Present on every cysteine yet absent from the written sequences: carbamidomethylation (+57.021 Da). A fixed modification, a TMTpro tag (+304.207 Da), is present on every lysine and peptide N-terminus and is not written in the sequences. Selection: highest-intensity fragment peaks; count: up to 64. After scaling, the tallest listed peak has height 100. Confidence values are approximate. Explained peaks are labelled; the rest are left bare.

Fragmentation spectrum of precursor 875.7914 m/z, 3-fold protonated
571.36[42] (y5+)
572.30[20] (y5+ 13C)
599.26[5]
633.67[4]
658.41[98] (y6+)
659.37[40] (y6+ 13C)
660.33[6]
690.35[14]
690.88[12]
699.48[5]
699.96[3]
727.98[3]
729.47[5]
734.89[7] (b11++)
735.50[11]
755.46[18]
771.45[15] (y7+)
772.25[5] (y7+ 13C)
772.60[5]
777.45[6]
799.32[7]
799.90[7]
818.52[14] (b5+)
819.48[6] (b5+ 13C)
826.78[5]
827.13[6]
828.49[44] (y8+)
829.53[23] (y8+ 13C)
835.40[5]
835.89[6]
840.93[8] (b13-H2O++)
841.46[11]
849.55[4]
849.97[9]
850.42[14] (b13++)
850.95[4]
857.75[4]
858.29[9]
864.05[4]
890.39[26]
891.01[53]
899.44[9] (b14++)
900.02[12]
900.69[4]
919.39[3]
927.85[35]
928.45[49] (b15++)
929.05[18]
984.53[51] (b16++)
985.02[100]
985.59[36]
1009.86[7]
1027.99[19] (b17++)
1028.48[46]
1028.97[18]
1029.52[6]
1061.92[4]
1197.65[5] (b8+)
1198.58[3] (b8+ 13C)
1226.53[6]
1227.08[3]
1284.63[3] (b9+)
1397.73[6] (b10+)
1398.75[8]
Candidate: ELDGVSYESIAETVGISPEAVR [0.90]
Chemical formula: C108[13C]7H186N26[15N]2O41
Monoisotopic mass: 2624.3506 Da
Precursor mass error: +0.7 ppm
Matched intensity: 46%
Protein: RNA polymerase sigma factor RpoE (KY5_6523, A0A291QIK0)
Protein positions: 156-177
Taxon: Streptomyces formicae
Neutral mass: 2624.352 Da
Order taken from the database: E1-V5, S6-E8, E12-T13, P18-R22

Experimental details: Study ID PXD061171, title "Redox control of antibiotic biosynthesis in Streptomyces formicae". The sample material stems from Streptomyces formicae. Digestion enzyme: trypsin. Instrument = Orbitrap Eclipse; fragmentation = CID. Fragment m/z values are accurate only to about 0.5.